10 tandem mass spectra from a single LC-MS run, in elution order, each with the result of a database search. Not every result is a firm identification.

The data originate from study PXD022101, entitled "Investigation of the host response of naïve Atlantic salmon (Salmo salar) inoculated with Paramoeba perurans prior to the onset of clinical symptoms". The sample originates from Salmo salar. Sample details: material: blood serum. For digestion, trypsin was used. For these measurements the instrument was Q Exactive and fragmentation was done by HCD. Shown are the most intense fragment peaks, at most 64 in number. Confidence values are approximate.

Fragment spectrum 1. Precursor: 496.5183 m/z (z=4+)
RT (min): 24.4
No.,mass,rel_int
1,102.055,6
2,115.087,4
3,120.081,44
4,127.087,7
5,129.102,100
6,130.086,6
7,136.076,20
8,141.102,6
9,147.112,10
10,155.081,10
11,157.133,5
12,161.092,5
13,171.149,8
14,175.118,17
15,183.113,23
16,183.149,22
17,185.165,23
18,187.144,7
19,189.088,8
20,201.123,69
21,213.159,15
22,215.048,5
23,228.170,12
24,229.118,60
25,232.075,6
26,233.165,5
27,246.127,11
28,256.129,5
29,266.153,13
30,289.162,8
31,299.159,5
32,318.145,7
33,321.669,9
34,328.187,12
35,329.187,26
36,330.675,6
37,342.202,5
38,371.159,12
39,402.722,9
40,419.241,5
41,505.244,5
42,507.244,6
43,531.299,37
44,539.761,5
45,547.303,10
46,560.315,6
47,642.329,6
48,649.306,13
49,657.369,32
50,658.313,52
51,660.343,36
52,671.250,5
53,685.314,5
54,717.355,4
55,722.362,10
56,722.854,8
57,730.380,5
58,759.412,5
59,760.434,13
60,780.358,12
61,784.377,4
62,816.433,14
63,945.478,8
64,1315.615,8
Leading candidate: IDLVVKPGTDEGVEGK[Carbamidomethyl]NR [0.75]
Interpreted peaks:
102.055 → immonium E
175.118 → y1
201.123 → a2
229.118 → b2
256.129 → internal-PGT
266.153 → y4²⁺
289.162 → y2
321.669 → y5-H2O²⁺
328.187 → internal-DLV
330.675 → y5²⁺
342.202 → b3
531.299 → y4
642.329 → y5-H2O
649.306 → y12-H2O²⁺
658.313 → y12²⁺
660.343 → y5
722.362 → y13²⁺
759.412 → y6
816.433 → y7
945.478 → y8
1315.615 → y12

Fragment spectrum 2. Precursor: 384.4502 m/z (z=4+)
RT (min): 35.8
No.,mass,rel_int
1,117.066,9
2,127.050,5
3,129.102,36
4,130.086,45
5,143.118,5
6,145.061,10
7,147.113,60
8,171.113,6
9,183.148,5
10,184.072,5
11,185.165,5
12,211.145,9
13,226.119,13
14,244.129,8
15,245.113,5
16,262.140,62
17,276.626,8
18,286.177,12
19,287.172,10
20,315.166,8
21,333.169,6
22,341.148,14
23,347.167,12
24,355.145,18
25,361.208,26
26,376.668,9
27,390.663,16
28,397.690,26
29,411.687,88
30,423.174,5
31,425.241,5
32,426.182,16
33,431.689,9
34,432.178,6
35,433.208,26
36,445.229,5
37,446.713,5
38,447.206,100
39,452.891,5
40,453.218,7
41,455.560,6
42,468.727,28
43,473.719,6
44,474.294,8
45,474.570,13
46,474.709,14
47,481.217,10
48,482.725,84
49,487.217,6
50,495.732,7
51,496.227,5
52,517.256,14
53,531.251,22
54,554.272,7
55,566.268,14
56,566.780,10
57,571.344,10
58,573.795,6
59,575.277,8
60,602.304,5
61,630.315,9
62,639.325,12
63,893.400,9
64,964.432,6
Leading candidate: IGSGLVQEAAPLVDK, carrying a calcium ion in place of two protons (+37.947 Da) at an undetermined site [0.90]
Interpreted peaks:
129.102 → y1-H2O
130.086 → y1-NH3
143.118 → a2
147.113 → y1
171.113 → b2
244.129 → y2-H2O
245.113 → y2-NH3
262.140 → y2
286.177 → y5²⁺
287.172 → a4
315.166 → b4
361.208 → y3
425.241 → internal-PLVD
474.294 → y4
495.732 → y9-H2O²⁺
496.227 → y9-NH3²⁺
554.272 → y10²⁺
571.344 → y5
602.304 → y11-NH3²⁺
630.315 → y12-H2O²⁺
639.325 → y12²⁺
893.400 → b9
964.432 → b10

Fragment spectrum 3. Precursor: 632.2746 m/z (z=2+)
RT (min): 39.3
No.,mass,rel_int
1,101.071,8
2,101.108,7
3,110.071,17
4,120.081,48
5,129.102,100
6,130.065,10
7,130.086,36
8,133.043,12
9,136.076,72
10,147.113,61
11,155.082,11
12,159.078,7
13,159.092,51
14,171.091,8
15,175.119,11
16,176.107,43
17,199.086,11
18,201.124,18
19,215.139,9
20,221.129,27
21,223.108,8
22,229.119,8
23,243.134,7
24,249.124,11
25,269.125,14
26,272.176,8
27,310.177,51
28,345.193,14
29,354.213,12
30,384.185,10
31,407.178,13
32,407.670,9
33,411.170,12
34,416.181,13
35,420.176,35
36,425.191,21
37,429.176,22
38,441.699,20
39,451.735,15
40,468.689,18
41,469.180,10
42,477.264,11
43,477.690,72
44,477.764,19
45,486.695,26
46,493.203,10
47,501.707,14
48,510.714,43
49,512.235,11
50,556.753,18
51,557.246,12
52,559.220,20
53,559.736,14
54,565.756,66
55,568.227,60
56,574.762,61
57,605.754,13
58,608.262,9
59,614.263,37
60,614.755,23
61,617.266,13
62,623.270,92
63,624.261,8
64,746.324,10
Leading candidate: DGLESVISDYK with a calcium ion in place of two protons (+37.947 Da) (unlocalised) [0.40]
Interpreted peaks:
101.108 → immonium K
129.102 → y1-H2O
130.086 → y1-NH3
136.076 → immonium Y
147.113 → y1
310.177 → y2
512.235 → y4
565.756 → y10-H2O²⁺
574.762 → y10²⁺
623.270 → p-H2O²⁺

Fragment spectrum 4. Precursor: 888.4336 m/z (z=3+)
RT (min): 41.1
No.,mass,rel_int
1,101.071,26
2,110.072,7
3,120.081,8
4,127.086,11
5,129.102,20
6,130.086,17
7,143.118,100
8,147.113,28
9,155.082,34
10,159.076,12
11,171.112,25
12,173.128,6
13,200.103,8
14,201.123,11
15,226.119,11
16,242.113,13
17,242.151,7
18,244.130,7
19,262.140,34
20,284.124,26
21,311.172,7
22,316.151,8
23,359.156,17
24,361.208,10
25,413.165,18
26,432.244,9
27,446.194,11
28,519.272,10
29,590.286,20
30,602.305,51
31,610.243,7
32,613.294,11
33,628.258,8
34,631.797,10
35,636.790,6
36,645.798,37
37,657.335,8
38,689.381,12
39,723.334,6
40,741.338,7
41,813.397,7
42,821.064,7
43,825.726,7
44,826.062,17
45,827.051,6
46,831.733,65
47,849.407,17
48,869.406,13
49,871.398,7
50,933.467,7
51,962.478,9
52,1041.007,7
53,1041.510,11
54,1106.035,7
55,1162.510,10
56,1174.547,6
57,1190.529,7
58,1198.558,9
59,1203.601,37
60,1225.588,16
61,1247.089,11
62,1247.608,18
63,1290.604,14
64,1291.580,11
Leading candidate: unassigned

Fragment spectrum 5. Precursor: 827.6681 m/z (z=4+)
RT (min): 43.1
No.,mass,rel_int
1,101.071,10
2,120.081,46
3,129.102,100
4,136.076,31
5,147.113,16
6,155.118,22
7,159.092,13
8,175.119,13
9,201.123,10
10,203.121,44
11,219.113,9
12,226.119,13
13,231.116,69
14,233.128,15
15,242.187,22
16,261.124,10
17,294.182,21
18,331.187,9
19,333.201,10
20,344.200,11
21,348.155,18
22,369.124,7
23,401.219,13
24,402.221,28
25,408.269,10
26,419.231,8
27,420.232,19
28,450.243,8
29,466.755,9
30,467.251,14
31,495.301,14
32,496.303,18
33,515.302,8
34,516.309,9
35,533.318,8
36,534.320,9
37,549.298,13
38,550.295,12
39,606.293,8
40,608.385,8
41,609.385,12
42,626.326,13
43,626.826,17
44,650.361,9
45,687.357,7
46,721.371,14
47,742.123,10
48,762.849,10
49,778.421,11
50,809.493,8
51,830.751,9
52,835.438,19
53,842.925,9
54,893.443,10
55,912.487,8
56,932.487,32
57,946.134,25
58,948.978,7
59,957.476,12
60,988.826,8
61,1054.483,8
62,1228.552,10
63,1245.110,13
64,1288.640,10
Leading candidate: VMIKPYSPMTFVQTDKPIYNPGQTVQFR and a sodium ion in place of a proton (+21.982 Da), position not fixed by the fragments [0.90]
Interpreted peaks:
101.071 → immonium Q
120.081 → immonium F
136.076 → immonium Y
175.119 → y1
203.121 → a2
231.116 → b2
344.200 → b3
348.155 → internal-PYS
401.219 → b7-H2O²⁺
450.243 → y3
466.755 → y8²⁺
650.361 → y5
778.421 → y6
835.438 → y7
842.925 → y14²⁺
893.443 → y15²⁺
932.487 → y8
946.134 → y24³⁺
948.978 → y16-NH3²⁺
957.476 → y16²⁺
988.826 → y25³⁺
1245.110 → y21²⁺
1288.640 → y22²⁺

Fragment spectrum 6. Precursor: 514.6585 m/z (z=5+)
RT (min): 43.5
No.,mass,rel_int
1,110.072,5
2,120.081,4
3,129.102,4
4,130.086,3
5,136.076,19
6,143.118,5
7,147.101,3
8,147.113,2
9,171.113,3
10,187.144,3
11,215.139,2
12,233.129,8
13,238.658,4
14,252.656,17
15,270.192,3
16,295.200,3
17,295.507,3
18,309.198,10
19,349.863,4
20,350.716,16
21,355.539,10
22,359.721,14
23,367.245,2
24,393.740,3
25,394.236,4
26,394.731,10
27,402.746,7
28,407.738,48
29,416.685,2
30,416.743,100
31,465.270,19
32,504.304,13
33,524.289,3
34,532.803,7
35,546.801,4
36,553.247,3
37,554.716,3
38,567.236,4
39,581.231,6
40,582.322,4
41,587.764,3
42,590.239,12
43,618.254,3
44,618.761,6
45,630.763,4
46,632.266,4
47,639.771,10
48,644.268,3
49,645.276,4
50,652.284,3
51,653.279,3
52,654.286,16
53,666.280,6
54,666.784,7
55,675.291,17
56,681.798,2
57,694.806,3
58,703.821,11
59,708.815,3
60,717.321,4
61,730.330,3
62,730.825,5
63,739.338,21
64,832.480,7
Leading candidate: RLPHLTNPYAVAMTSYALANAEK plus a potassium ion in place of a proton (+37.956 Da), site not determined [0.90]
Interpreted peaks:
110.072 → immonium H
129.102 → y1-H2O
130.086 → y1-NH3
136.076 → immonium Y
143.118 → internal-AV-CO
147.113 → y1
171.113 → internal-AV
187.144 → internal-LT-CO
215.139 → internal-LT
252.656 → b4²⁺
270.192 → b2
309.198 → b5²⁺
350.716 → b6-H2O²⁺
359.721 → b6²⁺
367.245 → b3
407.738 → b7-H2O²⁺
416.743 → b7²⁺
465.270 → b8²⁺
504.304 → b4
546.801 → b9²⁺
553.247 → y10²⁺
582.322 → b10²⁺
645.276 → y12-H2O²⁺
654.286 → y12²⁺
666.280 → y6-NH3
703.821 → y13²⁺
730.330 → y14-H2O²⁺
730.825 → y14-NH3²⁺
739.338 → y14²⁺
832.480 → b7

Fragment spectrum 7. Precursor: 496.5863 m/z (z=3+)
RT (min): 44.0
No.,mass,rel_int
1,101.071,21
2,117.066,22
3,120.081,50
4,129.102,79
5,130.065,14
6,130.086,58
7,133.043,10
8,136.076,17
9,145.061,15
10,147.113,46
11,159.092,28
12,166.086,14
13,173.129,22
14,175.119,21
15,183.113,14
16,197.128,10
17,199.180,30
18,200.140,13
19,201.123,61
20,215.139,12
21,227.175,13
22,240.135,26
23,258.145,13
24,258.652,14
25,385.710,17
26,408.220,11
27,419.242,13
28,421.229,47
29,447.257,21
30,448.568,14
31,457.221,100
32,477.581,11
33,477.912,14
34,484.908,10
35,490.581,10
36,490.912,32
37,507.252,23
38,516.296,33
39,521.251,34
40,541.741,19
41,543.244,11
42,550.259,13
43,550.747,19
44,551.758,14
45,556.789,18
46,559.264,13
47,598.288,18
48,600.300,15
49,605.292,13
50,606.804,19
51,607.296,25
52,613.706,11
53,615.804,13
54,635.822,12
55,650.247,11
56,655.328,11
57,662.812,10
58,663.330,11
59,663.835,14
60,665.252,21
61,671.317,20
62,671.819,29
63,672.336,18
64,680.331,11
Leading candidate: GSLIIYLDQVSNK and a calcium ion in place of two protons (+37.947 Da), position not fixed by the fragments [0.35]
Interpreted peaks:
101.071 → immonium Q
117.066 → a2
129.102 → y1-H2O
130.086 → y1-NH3
136.076 → immonium Y
145.061 → b2
147.113 → y1
166.086 → y3-NH3²⁺
240.135 → b3-H2O
258.145 → b3
447.257 → y4
448.568 → y11³⁺
477.581 → y12³⁺
477.912 → y12³⁺ iso1
490.581 → p-H2O³⁺
490.912 → p-NH3³⁺
550.259 → y9-H2O²⁺
550.747 → y9-NH3²⁺
559.264 → y9²⁺
606.804 → y10-H2O²⁺
607.296 → y10-NH3²⁺
615.804 → y10²⁺
663.835 → y11-NH3²⁺

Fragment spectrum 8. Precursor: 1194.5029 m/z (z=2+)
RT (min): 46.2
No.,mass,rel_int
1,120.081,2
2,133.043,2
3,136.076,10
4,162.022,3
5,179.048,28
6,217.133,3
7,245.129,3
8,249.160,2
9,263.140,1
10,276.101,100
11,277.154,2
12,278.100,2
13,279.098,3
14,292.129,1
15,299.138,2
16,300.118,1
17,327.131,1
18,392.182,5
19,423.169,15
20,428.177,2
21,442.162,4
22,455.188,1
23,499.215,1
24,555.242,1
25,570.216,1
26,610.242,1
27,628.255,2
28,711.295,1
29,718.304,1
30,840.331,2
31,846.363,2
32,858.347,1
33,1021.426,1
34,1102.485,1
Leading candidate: IYDYYQPSDQAETEYVFPC[Carbamidomethyl] [0.90]
Monoisotopic mass: 2386.9940 Da; Matched intensity: 94%; Peptide ends: one end was not made by the enzyme; Order taken from the database: I1-Y2, P7-V16
Interpreted peaks:
120.081 → immonium F
133.043 → immonium C(cam)
136.076 → immonium Y
179.048 → y1
217.133 → internal-FP-CO
245.129 → internal-FP
249.160 → a2
263.140 → internal-YV
276.101 → y2
277.154 → b2
279.098 → internal-YD
292.129 → internal-YQ
299.138 → internal-YY-CO
300.118 → internal-PSD
327.131 → internal-YY
392.182 → b3
423.169 → y3
428.177 → internal-QPSD
442.162 → internal-YDY
455.188 → internal-YYQ
499.215 → internal-PSDQA
555.242 → b4
570.216 → internal-DYYQ
628.255 → internal-PSDQAE
718.304 → b5
846.363 → b6

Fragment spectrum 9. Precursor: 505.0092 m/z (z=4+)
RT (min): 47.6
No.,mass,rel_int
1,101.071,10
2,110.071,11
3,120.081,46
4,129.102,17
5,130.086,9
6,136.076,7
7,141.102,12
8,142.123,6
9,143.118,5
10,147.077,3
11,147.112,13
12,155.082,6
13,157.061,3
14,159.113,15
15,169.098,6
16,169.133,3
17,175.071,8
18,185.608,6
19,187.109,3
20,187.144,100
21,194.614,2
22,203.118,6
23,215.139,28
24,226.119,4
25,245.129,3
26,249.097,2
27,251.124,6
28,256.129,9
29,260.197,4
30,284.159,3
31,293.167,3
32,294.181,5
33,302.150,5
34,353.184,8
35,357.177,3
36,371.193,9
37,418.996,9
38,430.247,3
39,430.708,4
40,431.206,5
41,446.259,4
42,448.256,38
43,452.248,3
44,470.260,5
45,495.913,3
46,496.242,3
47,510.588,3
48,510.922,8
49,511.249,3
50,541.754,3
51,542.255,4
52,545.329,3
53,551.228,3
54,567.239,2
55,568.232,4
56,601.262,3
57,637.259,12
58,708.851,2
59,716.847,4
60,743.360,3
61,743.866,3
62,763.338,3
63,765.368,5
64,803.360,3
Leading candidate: TISSVPAGSSLTLAFDPGFK with a sodium ion in place of a proton (+21.982 Da) (unlocalised) [0.40]
Interpreted peaks:
120.081 → immonium F
129.102 → y1-H2O
130.086 → y1-NH3
141.102 → internal-PA-CO
147.077 → internal-SS-CO
147.112 → y1
155.082 → internal-PG
157.061 → internal-SS-H2O
159.113 → internal-SV-CO
169.098 → internal-PA
175.071 → internal-SS
187.109 → internal-SV
187.144 → a2
215.139 → b2
226.119 → internal-PAG
284.159 → b3-H2O
294.181 → y2
302.150 → internal-PGF
371.193 → b4-H2O
430.247 → y4-H2O
448.256 → y4
470.260 → b5-H2O
568.232 → y5-NH3
716.847 → y14²⁺
803.360 → y7

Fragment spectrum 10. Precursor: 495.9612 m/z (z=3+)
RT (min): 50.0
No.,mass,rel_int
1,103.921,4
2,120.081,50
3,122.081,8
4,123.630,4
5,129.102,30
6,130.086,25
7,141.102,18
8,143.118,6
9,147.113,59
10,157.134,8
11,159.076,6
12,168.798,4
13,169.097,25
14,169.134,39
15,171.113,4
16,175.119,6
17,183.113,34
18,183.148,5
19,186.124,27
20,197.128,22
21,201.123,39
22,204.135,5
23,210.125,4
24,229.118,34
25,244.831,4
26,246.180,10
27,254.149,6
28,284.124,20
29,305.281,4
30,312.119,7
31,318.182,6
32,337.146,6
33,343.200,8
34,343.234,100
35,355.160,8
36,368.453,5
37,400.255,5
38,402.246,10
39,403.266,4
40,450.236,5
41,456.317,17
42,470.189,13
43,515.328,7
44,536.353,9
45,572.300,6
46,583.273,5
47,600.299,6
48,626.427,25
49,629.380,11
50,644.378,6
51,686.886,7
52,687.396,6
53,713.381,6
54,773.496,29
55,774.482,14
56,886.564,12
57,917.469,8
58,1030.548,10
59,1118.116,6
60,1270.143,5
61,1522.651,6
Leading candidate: LDADK[Carbamidomethyl]IFGLLPVK [0.75]
Interpreted peaks:
120.081 → immonium F
129.102 → y1-H2O
130.086 → y1-NH3
143.118 → internal-GL-CO
147.113 → y1
169.134 → internal-PV-CO
171.113 → internal-GL
197.128 → internal-PV
201.123 → a2
229.118 → b2
246.180 → y2
318.182 → internal-IFG
343.234 → y3
450.236 → b8-H2O²⁺
456.317 → y4
536.353 → y9²⁺
572.300 → a5
583.273 → b5-NH3
600.299 → b5
626.427 → y6
629.380 → y11²⁺
686.886 → y12²⁺
713.381 → b6
773.496 → y7
886.564 → y8
917.469 → b8
1030.548 → b9